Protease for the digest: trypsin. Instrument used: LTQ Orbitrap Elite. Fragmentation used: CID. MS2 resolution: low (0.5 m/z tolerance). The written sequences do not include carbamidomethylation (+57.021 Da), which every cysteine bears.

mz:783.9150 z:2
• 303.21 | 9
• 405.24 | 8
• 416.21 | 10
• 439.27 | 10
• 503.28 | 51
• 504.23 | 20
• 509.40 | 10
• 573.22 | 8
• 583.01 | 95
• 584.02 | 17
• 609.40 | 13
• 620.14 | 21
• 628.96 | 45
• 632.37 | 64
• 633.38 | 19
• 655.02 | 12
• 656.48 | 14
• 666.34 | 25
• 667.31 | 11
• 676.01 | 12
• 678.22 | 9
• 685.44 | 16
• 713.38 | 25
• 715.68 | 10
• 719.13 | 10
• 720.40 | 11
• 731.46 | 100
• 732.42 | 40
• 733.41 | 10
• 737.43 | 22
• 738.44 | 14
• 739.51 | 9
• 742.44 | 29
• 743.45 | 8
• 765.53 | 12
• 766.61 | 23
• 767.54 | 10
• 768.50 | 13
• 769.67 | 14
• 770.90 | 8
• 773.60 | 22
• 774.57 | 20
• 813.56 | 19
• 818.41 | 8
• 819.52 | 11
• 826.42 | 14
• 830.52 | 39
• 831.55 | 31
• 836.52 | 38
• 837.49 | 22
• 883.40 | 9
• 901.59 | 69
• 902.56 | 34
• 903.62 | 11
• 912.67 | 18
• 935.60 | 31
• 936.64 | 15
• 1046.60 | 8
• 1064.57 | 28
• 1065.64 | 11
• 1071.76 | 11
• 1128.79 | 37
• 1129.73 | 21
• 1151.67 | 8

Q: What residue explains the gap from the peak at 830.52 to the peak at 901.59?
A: Observed difference: 71.07. Matching residue: alanine (A). Residue mass: 71.04.

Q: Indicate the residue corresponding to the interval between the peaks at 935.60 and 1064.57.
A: Peak-to-peak difference 128.97; matches glutamate (E), residue mass 129.04.

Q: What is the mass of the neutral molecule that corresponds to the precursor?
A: A neutral mass of 1565.815 Da follows from (m/z − 1.00728) × 2.

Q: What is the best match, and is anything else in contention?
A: YFQGK(ac)AVVESIQR - 99%

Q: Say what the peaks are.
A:
| m/z | ion |
|---|---|
| 303.21 | y(2) |
| 416.21 | y(3) |
| 439.27 | b(3) |
| 503.28 | y(4) |
| 504.23 | y(4)+i |
| 628.96 | y(11)²⁺ |
| 632.37 | y(5) |
| 633.38 | y(5)+i |
| 666.34 | b(5) |
| 667.31 | b(5)+i |
| 720.40 | b(6)-NH3 |
| 731.46 | y(6) |
| 732.42 | y(6)+i |
| 737.43 | b(6) |
| 818.41 | b(7)-H2O |
| 819.52 | b(7)-NH3 |
| 830.52 | y(7) |
| 836.52 | b(7) |
| 837.49 | b(7)+i |
| 901.59 | y(8) |
| 902.56 | y(8)+i |
| 935.60 | b(8) |
| 936.64 | b(8)+i |
| 1046.60 | b(9)-H2O |
| 1064.57 | b(9) |
| 1065.64 | b(9)+i |
| 1071.76 | y(9) |
| 1128.79 | y(10) |
| 1129.73 | y(10)+i |
| 1151.67 | b(10) |

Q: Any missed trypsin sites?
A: Zero.